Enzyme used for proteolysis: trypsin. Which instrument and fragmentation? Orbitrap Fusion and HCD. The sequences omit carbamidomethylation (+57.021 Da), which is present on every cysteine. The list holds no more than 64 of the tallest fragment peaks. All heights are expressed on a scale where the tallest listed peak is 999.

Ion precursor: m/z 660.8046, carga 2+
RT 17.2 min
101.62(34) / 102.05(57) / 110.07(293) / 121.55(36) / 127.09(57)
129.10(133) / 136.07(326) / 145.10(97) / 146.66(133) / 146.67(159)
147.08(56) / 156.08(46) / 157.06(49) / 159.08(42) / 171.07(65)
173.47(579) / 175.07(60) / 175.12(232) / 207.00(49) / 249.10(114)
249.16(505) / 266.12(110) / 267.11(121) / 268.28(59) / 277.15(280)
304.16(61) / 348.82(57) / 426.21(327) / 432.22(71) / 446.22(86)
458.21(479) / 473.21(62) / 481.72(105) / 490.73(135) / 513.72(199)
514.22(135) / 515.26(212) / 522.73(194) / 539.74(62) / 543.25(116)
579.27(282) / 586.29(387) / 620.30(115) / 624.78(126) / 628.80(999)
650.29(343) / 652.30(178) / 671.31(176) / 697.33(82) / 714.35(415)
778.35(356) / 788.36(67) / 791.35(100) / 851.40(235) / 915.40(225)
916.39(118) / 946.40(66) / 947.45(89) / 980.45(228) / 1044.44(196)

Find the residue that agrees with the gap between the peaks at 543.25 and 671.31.
Measured gap 128.06 versus residue mass 128.06: a match to glutamine (Q).

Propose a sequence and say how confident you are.
YLEHQAM[Oxidation]QER
Probability: 99%

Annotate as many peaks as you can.
- y1, 175.12
- y2, 304.16
- y3, 432.22
- y5, 650.29
- y6, 778.35
- y7, 915.40
- y7 2+, 458.21
- y8, 1044.44
- y8 2+, 522.73
- y9 2+, 579.27
- b2, 277.15
- b4, 543.25
- b5, 671.31
- y6-CH4SO, 714.35
- y7-CH4SO, 851.40
- y7-CH4SO 2+, 426.21
- y8-CH4SO, 980.45
- y8-CH4SO 2+, 490.73
- y8-H2O 2+, 513.72
- a2, 249.16
- a4, 515.26
- prec-CH4SO 2+, 628.80
- EH-H2O internal, 249.10
- HQ internal, 266.12
- EH internal, 267.11
- Imm-E, 102.05
- Imm-H, 110.07
- Imm-Y, 136.07

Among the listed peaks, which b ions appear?
b2, b4 and b5.

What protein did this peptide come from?
pancreatic elastase (ROHU_002227, A0A498NIE7), residues 20 to 29.